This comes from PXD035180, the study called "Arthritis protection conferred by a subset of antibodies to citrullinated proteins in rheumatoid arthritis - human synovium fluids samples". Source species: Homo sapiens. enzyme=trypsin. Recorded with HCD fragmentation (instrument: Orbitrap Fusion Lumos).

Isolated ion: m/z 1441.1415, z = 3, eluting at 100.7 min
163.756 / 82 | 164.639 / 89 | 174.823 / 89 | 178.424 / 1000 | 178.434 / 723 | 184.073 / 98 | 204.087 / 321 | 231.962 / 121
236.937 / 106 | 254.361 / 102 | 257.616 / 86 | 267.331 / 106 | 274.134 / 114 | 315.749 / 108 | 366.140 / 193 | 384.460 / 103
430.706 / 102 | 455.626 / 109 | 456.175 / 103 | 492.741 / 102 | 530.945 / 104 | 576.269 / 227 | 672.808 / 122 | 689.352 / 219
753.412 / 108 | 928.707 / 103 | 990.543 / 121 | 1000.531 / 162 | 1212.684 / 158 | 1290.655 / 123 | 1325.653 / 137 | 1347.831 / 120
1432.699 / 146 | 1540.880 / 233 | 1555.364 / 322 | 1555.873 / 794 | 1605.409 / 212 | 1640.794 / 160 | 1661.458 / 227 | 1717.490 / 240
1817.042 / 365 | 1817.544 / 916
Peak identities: 1817.54 = y34^2 M+1; 1555.87 = y29^2 M+1; 1817.04 = y34^2; 1555.36 = y29^2; 1540.88 = y15; 1661.46 = y31^2; 576.27 = b5; 689.35 = b6; 1000.53 = b9; 1212.68 = b11; 990.54 = y9
Sequence: IADFELPTIIVPEQTIEIPSIKFSVPAGIVIPSFQALTAR (tentative, 60%)